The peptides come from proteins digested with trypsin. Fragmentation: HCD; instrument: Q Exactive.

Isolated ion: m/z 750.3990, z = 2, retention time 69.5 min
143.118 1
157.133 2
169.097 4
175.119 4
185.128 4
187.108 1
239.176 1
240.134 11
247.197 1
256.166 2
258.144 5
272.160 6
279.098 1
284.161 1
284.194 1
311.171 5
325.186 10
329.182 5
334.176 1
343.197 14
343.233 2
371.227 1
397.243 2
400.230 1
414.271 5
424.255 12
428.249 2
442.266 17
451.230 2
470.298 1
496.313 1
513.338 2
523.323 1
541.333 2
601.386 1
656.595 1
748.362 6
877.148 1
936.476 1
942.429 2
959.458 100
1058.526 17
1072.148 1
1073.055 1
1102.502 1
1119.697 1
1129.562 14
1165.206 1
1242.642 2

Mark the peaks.
175.119 [y1], 451.230 [y3], 748.362 [y6], 959.458 [y8], 1058.526 [y9], 1129.562 [y10], 1242.642 [y11], 187.108 [b2], 258.144 [b3], 371.227 [b4], 442.266 [b5], 541.333 [b6], 942.429 [y8-NH3], 169.097 [b2-H2O], 240.134 [b3-H2O], 424.255 [b5-H2O], 523.323 [b6-H2O], 343.233 [a4], 414.271 [a5], 513.338 [a6], 157.133 [int AL-CO], 185.128 [int AL], 256.166 [int ALA], 272.160 [int SAL], 284.194 [int LAV], 311.171 [int VPN], 343.197 [int SALA]

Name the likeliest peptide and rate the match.
VSALAVPNPAEFER
Reliability: high